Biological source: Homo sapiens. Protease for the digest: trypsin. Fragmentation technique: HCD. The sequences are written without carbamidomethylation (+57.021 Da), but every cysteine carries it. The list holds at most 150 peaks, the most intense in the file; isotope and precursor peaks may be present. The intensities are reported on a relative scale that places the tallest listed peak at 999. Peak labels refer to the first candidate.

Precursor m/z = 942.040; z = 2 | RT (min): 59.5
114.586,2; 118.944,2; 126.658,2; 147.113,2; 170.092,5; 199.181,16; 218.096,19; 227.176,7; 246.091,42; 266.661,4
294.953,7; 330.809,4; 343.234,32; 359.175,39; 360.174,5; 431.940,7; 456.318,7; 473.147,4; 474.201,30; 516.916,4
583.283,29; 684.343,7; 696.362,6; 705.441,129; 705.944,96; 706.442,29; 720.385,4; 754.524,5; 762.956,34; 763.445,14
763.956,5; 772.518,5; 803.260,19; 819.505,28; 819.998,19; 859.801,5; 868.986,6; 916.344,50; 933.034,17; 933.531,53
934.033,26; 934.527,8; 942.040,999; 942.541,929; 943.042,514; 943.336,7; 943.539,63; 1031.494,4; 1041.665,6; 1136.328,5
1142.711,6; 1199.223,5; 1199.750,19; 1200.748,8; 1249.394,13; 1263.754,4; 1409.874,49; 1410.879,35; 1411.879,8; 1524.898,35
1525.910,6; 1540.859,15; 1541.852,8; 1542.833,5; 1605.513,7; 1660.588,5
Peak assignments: 147.113 -> y1, 218.096 -> a2, 246.091 -> b2, 343.234 -> y3, 359.175 -> b3, 456.318 -> y4, 474.201 -> b4, 684.343 -> b6, 705.441 -> y14 2+, 705.944 -> y14 2+ 13C, 706.442 -> y14 2+ 13C2, 754.524 -> y7, 762.956 -> y15 2+, 819.505 -> y16 2+, 868.986 -> b17 2+, 933.034 -> parent-H2O 2+, 933.531 -> parent-NH3 2+, 934.033 -> parent-NH3 2+ 13C, 934.527 -> parent-NH3 2+ 13C2, 942.040 -> parent 2+, 942.541 -> parent 2+ 13C, 943.042 -> parent 2+ 13C2, 943.539 -> parent 2+ 13C3, 1041.665 -> y10, 1142.711 -> y11, 1199.750 -> y12, 1200.748 -> y12 13C, 1409.874 -> y14, 1410.879 -> y14 13C, 1411.879 -> y14 13C2, 1524.898 -> y15, 1525.910 -> y15 13C, 1540.859 -> b15, 1541.852 -> b15 13C
Possible sequences:
  NMIDPLGTSSLGLKLPVK (confidence 0.99)
Modifications: none
Monoisotopic mass: 1882.0598 Da
Backbone bonds with an ion: 10 of 17
Protein match: Sodium- and chloride-dependent glycine transporter 2 (SLC6A5, Q9Y345)
Residues: 772-789
Taxon: Homo sapiens
Order taken from the database: N1-M2, P5-L6, S9-L11, G12-K14, P16-V17